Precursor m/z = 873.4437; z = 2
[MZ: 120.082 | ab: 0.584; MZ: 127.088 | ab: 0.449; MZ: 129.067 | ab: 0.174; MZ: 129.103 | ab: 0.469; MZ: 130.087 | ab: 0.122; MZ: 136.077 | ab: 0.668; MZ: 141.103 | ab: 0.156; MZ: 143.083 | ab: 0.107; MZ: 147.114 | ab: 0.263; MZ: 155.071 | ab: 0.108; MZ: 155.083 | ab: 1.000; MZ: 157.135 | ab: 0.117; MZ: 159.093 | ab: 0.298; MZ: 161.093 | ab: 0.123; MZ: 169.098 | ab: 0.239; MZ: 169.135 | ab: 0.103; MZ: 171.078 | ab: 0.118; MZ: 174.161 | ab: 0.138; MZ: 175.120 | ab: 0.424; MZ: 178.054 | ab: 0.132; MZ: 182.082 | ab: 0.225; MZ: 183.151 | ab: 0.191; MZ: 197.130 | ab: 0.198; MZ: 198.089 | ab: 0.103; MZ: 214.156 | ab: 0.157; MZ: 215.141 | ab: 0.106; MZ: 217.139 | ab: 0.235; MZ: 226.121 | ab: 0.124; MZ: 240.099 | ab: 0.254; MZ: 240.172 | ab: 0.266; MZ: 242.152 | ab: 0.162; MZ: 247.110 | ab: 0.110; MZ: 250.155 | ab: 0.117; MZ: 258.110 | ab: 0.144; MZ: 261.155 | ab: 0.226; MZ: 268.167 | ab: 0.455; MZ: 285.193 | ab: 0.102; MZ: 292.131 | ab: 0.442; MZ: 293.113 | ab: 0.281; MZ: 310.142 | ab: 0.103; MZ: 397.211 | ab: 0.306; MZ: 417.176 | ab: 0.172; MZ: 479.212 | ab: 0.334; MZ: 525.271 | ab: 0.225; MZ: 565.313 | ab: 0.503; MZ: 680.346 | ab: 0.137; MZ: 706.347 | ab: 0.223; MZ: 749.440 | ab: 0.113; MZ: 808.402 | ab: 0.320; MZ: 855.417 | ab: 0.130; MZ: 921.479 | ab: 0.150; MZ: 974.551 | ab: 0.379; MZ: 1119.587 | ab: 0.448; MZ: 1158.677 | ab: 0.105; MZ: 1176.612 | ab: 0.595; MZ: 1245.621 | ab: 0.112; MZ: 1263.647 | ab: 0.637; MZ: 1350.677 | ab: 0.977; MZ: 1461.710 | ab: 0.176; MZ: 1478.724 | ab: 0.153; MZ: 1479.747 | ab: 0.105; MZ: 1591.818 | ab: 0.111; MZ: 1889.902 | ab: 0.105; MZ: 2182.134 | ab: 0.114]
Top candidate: GPIQSSGPTIQDYLNR
Match probability: 90%
Precursor error: -0.9 ppm
Peaks accounted for: 175.120 y(1), 565.313 y(4), 680.346 y(5), 808.402 y(6), 921.479 y(7), 1119.587 y(9), 1176.612 y(10), 1263.647 y(11), 1350.677 y(12), 1478.724 y(13), 1591.818 y(14), 155.083 b(2), 268.167 b(3), 1245.621 y(11)-H2O, 1461.710 y(13)-NH3, 250.155 b(3)-H2O, 127.088 a(2), 240.172 a(3), 197.130 int TI-H2O, 214.156 int IQ-CO, 215.141 int TI, 242.152 int IQ, 136.077 Imm-Y

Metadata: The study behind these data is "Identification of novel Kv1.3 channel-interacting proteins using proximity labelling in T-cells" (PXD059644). Sample from Homo sapiens. Sample conditions: strain: Jurkat clone E6-1; material: cells; medium: RPMI-1640 with 10% FBS. Proteins were cut into peptides with trypsin. Data were collected on Q Exactive. Multiply charged fragments may be listed at their singly charged m/z, since the data were charge-deconvoluted.